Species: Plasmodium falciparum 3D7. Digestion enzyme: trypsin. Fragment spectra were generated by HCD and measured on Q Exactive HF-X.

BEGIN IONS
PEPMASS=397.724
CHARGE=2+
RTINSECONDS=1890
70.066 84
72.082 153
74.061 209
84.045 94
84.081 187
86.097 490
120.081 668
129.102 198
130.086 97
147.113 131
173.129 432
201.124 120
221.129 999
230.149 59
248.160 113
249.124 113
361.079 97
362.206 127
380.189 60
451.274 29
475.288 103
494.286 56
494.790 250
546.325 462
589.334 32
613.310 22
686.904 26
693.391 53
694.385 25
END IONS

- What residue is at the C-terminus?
  That is lysine (K).

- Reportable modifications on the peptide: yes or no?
  No.

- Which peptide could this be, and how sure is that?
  {"TFALNTK": "confident"}

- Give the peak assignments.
    74.061 a(1)
  84.081 imm(K-NH3)
  86.097 imm(L/I)
  120.081 imm(F)
  129.102 y(1)-H2O
  130.086 y(1)-NH3
  147.113 y(1)
  221.129 a(2)
  230.149 y(2)-H2O
  248.160 y(2)
  249.124 b(2)
  362.206 y(3)
  475.288 y(4)
  546.325 y(5)
  693.391 y(6)

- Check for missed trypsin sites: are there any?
  Count: 0.